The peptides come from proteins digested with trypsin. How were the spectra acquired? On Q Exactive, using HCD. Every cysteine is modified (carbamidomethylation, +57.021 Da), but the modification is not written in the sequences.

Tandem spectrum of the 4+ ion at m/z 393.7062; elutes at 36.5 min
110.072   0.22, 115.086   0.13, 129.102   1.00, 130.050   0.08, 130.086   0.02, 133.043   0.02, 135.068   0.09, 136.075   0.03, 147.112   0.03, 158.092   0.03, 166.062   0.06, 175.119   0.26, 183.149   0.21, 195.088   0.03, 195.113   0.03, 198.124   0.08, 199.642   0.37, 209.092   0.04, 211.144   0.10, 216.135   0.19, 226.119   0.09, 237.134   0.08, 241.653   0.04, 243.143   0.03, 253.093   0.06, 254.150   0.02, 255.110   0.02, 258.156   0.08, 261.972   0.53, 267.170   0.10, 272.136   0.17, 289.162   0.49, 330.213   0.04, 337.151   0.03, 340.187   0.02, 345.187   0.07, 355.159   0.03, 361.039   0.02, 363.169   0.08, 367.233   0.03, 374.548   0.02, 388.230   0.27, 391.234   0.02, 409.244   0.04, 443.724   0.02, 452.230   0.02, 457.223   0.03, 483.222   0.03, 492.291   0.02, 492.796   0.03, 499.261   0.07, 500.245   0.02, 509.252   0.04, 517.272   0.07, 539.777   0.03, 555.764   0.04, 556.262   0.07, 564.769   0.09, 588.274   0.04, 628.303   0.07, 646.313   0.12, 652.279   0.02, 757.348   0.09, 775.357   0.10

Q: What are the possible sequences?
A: {"SKPIENKEEEVNR": 0.98}

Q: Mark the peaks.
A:
y1-NH3: 158.09
y1: 175.12
b2-H2O: 198.12
b2: 216.14
y2-NH3: 272.14
y2: 289.16
internal PIE: 340.19
y3: 388.23
b4-NH3: 409.24
y7++: 452.23
y4-H2O: 499.26
y4-NH3: 500.25
y8++: 509.25
y4: 517.27
y9-H2O++: 564.77
y5-H2O: 628.30
y5: 646.31
y6-H2O: 757.35
y6: 775.36